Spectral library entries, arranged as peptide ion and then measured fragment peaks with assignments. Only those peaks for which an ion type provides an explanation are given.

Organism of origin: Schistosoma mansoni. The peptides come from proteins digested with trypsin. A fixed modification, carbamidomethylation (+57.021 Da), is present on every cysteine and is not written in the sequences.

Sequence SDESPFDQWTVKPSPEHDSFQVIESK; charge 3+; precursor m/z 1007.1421
234.145 23 y2
332.109 29 b3
345.178 26 y3-18
360.155 38 internal PFD
363.187 15 y3
419.140 8 b4
476.270 18 y4
575.332 10 y5
595.291 8 y10^2
663.268 9 b6
674.293 10 internal PFDQW
864.436 9 y15^2
937.508 15 y8
964.489 8 y17^2
1052.516 16 y9
1189.580 9 y10
1252.588 12 y21^2
1301.621 15 y11-17
1415.688 30 y12
1599.768 100 y14
1727.860 12 y15
1927.944 9 y17
Estimated confidence: secure, 98%

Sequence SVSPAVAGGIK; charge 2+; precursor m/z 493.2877
70.066 64 immonium P
72.081 43 immonium V
84.081 36 immonium K-17
86.097 100 immonium L/I
129.102 38 y1-18
130.086 15 y1-17
143.118 7 internal AV-28
147.113 27 y1
157.097 13 internal SP-28
159.113 91 a2
169.097 14 b2-18
171.112 4 internal AV
185.092 10 internal SP
187.107 36 b2
256.128 12 b3-18
260.196 3 y2
268.165 6 internal PAV
274.140 4 b3
317.218 3 y3
355.197 4 internal VSPA
374.239 13 y4
445.276 23 y5
453.246 5 internal PAVAGG
544.345 19 y6
615.382 26 y7
712.435 46 y8
799.466 15 y9
Estimated confidence: secure, 99%